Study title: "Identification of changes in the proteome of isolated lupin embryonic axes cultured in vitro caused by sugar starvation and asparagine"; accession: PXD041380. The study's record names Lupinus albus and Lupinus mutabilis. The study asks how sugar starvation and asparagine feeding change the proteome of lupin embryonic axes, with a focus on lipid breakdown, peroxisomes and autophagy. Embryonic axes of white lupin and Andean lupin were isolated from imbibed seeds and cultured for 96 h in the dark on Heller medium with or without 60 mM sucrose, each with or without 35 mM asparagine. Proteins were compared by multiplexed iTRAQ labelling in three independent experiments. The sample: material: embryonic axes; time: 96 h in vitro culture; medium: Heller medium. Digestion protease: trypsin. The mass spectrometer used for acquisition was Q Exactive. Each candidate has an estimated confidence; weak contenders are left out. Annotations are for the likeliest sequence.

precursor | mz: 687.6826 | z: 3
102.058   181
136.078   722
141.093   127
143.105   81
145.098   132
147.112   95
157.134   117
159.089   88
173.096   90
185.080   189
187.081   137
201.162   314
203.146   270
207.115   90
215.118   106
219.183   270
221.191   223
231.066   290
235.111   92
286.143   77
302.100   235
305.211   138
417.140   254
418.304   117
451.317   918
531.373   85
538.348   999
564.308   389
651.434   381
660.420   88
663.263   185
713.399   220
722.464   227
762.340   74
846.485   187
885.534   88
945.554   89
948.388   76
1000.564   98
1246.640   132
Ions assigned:
mz,ion
451.317,y1
538.348,y2
651.434,y3
722.464,y4
885.534,y5
1000.564,y6
231.066,b2
302.100,b3
663.263,b6
762.340,b7
948.388,b9
136.078,immonium Y
305.211,cleaved tag
Peptide call: DDADFVVDALDYAISK(itraq8)
Assignment confidence: 99%
Mods: an iTRAQ 8-plex tag on K16
Elemental formula: C85[13C]7H141N20[15N]O32
Theoretical neutral mass: 2060.0257 Da
Precursor error: +0.1 ppm
Bond coverage: 11 of 15
From protein: alanine--glyoxylate transaminase (Lalb_Chr08g0231291, A0A6A4Q2H1)
Location: 463-478
Observed mass: 2060.026 Da